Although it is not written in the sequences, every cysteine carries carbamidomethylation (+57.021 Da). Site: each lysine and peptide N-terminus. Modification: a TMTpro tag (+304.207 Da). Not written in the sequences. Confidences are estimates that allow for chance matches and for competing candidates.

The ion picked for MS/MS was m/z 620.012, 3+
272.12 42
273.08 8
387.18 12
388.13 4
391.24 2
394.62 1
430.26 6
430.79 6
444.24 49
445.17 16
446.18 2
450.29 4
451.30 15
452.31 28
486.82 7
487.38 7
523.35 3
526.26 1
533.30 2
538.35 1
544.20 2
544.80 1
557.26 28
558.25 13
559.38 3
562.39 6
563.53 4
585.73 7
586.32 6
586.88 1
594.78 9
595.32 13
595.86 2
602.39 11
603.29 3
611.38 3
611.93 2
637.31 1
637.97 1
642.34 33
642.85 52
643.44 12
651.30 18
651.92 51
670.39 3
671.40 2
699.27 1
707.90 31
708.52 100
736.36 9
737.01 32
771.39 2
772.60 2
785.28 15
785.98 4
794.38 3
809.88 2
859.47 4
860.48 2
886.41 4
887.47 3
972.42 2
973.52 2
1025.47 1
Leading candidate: SGLPEAIDTILGDPR [0.99]
Modified residues: only the fixed ones; Monoisotopic mass: 1857.0168 Da; Bonds covered: 9 of 14; Protein match: D-alanyl-D-alanine carboxypeptidase (KY5_3125c, A0A291Q9J2); Species: Streptomyces formicae; Observed mass: 1857.014 Da
Identified fragments: 272.12 (y2) | 387.18 (y3) | 388.13 (y3 isotope) | 444.24 (y4) | 445.17 (y4 isotope) | 486.82 (b7^2+) | 557.26 (y5) | 558.25 (y5 isotope) | 562.39 (b3) | 595.32 (b9^2+) | 642.34 (b10-H2O^2+) | 651.30 (b10^2+) | 670.39 (y6) | 707.90 (b11^2+) | 736.36 (b12^2+) | 771.39 (y7) | 859.47 (b6) | 860.48 (b6 isotope) | 886.41 (y8)

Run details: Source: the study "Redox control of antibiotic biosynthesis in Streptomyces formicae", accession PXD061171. Taxon: Streptomyces formicae. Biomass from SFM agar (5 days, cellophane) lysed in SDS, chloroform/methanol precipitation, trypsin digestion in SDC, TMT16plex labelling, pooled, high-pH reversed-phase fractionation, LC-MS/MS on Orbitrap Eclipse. Experimental condition: material: whole-cell biomass; medium: SFM agar; time: 5 days growth. Peptides were generated by digestion with trypsin. The fragmentation method was CID, and the measurements were made on Orbitrap Eclipse. Fragment m/z values are accurate only to about 0.5.